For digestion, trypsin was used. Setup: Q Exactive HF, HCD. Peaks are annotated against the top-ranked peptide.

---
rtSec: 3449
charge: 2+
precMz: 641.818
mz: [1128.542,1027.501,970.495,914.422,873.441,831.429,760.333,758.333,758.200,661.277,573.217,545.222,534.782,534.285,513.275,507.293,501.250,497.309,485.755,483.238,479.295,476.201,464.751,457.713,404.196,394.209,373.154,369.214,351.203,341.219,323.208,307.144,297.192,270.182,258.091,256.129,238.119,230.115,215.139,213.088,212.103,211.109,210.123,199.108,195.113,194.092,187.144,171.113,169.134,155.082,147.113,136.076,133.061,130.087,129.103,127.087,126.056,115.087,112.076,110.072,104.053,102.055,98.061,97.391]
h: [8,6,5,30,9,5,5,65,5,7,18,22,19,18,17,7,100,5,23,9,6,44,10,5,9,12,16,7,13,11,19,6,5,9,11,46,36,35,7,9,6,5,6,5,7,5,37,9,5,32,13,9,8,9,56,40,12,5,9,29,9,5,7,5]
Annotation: 147.113 = y1 +K, 307.144 = y2 +C(cam), 404.196 = y3 +P, 501.250 = y4 +P, 661.277 = y5 +C(cam), 758.333 = y6 +P, 914.422 = y7 +K(fo), 457.713 = y7 2+, 1027.501 = y8 +I, 155.082 = b2 +GP, 256.129 = b3 +T, 369.214 = b4 +I, 129.103 = y1-H2O, 130.087 = y1-NH3, 483.238 = y4-H2O, 238.119 = b3-H2O, 351.203 = b4-H2O, 507.293 = b5-H2O, 127.087 = a2, 341.219 = a4, 171.113 = int. PT-CO, 187.144 = int. TI-CO, 195.113 = int. PP, 199.108 = int. PT, 215.139 = int. TI, 258.091 = int. PC(cam), 270.182 = int. IK(fo)
Candidates, best first:
  GPTIK(fo)PC(cam)PPC(cam)K (prob. 90%)
Modified residues: formylation on K5, carbamidomethylation on C7 and carbamidomethylation on C10
Calculated monoisotopic mass: 1281.6210 Da
Backbone bonds with an ion: 9 of 10
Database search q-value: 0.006
Measured neutral mass: 1281.621 Da
Order not shown by the fragments: G1-P2